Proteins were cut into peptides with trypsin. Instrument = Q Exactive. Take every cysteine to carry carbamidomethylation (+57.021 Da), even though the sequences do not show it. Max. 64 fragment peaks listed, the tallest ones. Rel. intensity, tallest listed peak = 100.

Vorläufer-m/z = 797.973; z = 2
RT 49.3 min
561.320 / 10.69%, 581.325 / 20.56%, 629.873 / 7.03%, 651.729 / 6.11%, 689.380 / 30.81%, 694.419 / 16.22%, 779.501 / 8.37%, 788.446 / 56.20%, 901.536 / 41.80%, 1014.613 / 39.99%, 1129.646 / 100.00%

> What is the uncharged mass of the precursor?
1593.931 Da; that is (m/z − 1.00728) times 2.

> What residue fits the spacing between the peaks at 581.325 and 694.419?
A difference of 113.094 is observed; it matches leucine or isoleucine (L/I), residue mass 113.084.

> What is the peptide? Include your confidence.
#1 (-17.03)-QLLKDLIVQCLLR | 99%

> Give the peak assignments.
561.320 is y4; 581.325 is b5; 689.380 is y5; 694.419 is b6; 788.446 is y6; 901.536 is y7; 1014.613 is y8; 1129.646 is y9

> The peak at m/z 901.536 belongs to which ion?
m/z 901.536 is due to y7, that is, the last 7 residues (IVQCLLR), charge 1+.

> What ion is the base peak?
At m/z 1129.646: y9, corresponding to the last 9 residues (DLIVQCLLR), charge 1+.

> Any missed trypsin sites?
1 left uncut: after K4.

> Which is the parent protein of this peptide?
V-type proton ATPase subunit E1 (VHA-E1, Q39258), residues 112 to 124 (not unique: other genes encoding it, 1).